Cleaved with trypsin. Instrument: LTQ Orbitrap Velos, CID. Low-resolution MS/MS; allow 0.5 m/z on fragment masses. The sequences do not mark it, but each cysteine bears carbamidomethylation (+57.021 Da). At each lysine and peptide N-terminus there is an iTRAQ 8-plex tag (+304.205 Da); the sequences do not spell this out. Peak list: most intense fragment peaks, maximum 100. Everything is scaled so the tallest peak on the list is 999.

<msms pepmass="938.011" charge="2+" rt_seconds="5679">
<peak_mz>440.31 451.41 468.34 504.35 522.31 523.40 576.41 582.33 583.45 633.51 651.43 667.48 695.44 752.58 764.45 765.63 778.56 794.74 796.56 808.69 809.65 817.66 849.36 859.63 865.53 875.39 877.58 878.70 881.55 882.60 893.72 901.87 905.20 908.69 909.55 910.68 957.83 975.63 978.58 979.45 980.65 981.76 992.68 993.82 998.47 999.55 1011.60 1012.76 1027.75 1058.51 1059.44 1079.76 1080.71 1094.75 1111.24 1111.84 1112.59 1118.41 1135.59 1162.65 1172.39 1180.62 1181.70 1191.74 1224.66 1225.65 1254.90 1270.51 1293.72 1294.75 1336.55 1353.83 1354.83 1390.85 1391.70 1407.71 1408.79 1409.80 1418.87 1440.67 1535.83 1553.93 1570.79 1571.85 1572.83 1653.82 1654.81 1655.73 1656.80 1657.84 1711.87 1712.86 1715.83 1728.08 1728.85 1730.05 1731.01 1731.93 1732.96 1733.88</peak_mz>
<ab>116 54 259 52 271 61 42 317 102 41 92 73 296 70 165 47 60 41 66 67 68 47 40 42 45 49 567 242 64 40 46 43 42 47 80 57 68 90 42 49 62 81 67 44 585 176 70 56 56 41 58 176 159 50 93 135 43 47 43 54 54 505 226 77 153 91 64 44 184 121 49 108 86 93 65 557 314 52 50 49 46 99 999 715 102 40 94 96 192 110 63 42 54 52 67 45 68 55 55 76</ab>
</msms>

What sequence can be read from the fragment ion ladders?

For precursor m/z 938.011 and charge 2+: neutral mass 1874.007 Da.

y ions read from the C-terminal end; the starting point is water plus a proton (19.018):
y? 522.31: +503.29 = a gap that could be A + K(+304.21)
y? 651.43: +129.12 = E
y? 764.45: +113.02 = L/I
y? 877.58: +113.13 = L/I
y? 992.68: +115.10 = D
y? 1079.76: +87.08 = S
y? 1180.62: +100.86 = T
y? 1293.72: +113.10 = L/I
y? 1407.71: +113.99 = N
MH+ minus the last y ion: 467.30 = Y with the terminal +304.21

b series from the N-terminal end, starting value H+ (1.007):
b1 468.34: +467.33 = Y with the terminal +304.21
b2 582.33: +113.99 = N
b3 695.44: +113.11 = L/I
b4 796.56: +101.12 = T
b6 998.47: +201.91 = a gap that could be A + M, or D + S, or T + T
b8 1224.66: +226.19 = a gap that could be E + P, or L/I + L/I
b9 1353.83: +129.17 = E
b10 1440.67: +86.84 = S
b11 1553.93: +113.26 = L/I
MH+ less water exceeds the last b ion by 303.07, corresponding to a gap that could be F + R, or M(+15.99) + R

Together the steps give YNLTSDLLESL[303.07], with each open stretch written as its mass. Any L could be I.

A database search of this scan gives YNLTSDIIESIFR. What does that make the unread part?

303.07: FR, 303.170 by calculation
Its calculated mass is 1874.009 Da, and the precursor gives 1874.007.

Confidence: very high
Ions assigned: 440.31 a1, 468.34 b1, 504.35 y4-H2O, 522.31 y4, 523.40 y4 isotope, 582.33 b2, 583.45 b2 isotope, 651.43 y5, 667.48 a3, 695.44 b3, 764.45 y6, 765.63 y6 isotope, 778.56 b4-H2O, 796.56 b4, 865.53 b5-H2O, 877.58 y7, 878.70 y7 isotope, 992.68 y8, 993.82 y8 isotope, 998.47 b6, 999.55 b6 isotope, 1079.76 y9, 1162.65 y10-H2O, 1180.62 y10, 1181.70 y10 isotope, 1224.66 b8, 1225.65 b8 isotope, 1293.72 y11, 1294.75 y11 isotope, 1353.83 b9, 1354.83 b9 isotope, 1407.71 y12, 1408.79 y12 isotope, 1440.67 b10, 1535.83 b11-H2O, 1553.93 b11